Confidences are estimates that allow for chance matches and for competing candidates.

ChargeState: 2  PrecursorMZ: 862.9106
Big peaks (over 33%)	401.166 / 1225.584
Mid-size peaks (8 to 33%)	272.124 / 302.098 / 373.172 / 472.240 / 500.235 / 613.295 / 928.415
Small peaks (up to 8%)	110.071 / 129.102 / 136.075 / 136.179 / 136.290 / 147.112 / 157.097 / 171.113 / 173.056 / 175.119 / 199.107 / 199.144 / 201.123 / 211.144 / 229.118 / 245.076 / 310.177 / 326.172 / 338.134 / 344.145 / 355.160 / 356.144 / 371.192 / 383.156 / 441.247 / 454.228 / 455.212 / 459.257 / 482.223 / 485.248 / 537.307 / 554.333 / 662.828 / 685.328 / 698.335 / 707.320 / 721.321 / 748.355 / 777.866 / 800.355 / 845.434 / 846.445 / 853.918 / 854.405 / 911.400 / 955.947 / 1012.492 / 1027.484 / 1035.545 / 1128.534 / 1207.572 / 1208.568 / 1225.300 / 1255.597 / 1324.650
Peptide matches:
* VGDEVPTVQDAEYFR (confidence 99%)
Chemical formula: C76H113N19O27
Matched intensity: 80%
Backbone bonds with an ion: 11 of 14
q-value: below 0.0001
Neutral mass: 1723.807 Da
Fragment annotation:
- y1, 175.119
- y3, 485.248
- y5, 685.328
- y6, 800.355
- y7, 928.415
- y8, 1027.484
- y9, 1128.534
- y10, 1225.584
- y10^2, 613.295
- y11, 1324.650
- y11^2, 662.828
- b2, 157.097
- b3, 272.124
- b4, 401.166
- b5, 500.235
- b7, 698.335
- y10-H2O, 1207.572
- y10-NH3, 1208.568
- b4-H2O, 383.156
- b5-H2O, 482.223
- a2, 129.102
- a4, 373.172
- a5, 472.240
- int(PT-CO), 171.113
- int(GD), 173.056
- int(PT), 199.107
- int(TV), 201.123
- int(EV), 229.118
- int(DE), 245.076
- int(GDE), 302.098
- int(EVP), 326.172
- int(DEV), 344.145
- Imm-Y, 136.075

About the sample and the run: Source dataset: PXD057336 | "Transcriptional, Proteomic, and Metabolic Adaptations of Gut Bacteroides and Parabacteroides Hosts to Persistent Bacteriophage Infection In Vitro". Protein digestion was performed with trypsin. The mass spectrometer used was Orbitrap Exploris 480, with HCD as the fragmentation method.